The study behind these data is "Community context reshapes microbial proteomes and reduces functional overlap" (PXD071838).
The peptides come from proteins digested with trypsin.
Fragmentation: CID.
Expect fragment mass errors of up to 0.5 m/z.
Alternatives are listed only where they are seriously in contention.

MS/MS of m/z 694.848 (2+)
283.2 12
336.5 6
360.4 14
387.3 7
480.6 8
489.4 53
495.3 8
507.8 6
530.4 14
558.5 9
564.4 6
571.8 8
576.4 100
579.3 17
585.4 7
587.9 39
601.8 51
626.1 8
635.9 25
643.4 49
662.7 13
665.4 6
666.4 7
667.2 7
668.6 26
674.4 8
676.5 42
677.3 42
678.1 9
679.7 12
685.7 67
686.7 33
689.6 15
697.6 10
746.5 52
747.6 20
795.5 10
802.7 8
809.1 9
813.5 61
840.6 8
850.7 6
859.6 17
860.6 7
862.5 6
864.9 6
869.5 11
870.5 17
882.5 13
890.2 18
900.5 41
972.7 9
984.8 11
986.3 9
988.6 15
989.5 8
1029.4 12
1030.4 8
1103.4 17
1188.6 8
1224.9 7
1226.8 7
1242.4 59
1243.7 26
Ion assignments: y3 +NVK at 360.4, y4 +E at 489.4, y5 +S at 576.4, y6 +L at 689.6, y7 +G at 746.5, y8 +L at 859.6, y9 +E at 988.6, y11 2+ +AD at 587.9, b5 at 530.4, b6 +L at 643.4, b8 +GL at 813.5, b9 +S at 900.5, b10 +E at 1029.4, y6-H2O 2+ at 336.5, b8-H2O at 795.5, b9-H2O at 882.5, precursor-H2O 2+ at 685.7, y7 iso1 at 747.6, y8 iso1 at 860.6, y9 iso1 at 989.5, b10 iso1 at 1030.4
Assignment: DVADELGLSENVK
Conf.: confident
Close rivals: -
Mods: none | Chemical formula: C58H97N15O24 | Monoisotopic mass: 1387.6831 Da | Intensity explained: 50% | Bonds covered: 8 of 12 | From protein: Xylulose kinase (xylB, A0A1M5ZXK1)